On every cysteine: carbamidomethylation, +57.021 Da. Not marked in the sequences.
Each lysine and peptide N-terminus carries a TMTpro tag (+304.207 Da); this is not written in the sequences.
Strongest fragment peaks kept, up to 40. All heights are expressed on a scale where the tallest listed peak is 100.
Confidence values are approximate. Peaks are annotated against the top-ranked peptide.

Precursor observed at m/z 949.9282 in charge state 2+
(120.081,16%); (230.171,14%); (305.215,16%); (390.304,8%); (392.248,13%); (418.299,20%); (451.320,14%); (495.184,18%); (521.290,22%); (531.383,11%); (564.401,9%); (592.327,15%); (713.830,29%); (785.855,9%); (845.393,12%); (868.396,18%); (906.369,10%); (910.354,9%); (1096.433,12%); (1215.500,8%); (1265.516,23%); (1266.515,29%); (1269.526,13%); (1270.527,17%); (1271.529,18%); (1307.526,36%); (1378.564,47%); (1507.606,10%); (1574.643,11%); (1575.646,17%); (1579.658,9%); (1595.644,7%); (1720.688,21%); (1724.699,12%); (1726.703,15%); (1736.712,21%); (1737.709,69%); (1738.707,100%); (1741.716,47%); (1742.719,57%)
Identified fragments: 120.081 [imm F], 305.215 [tag ion], 392.248 [b1], 521.290 [b2], 592.327 [b3], 910.354 [y8], 1096.433 [y9], 1307.526 [y11], 1378.564 [y12], 1507.606 [y13]
Best candidate: SEAPNWATQDSGFY and a sodium ion in place of a proton (+21.982 Da), position not fixed by the fragments
Est. probability: 0.40
Lower-ranked matches: another sequence or form (confidence 0.60)
Measured neutral mass: 1897.842 Da

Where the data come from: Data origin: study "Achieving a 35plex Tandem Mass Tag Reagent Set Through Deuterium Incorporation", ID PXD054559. Origin (species): Homo sapiens. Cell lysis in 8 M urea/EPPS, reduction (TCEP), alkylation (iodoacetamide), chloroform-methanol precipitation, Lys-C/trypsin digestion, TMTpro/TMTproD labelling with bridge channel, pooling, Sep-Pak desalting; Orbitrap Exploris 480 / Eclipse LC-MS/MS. Experimental condition: material: cells. The protease here was trypsin. MS2 fragmentation method: HCD.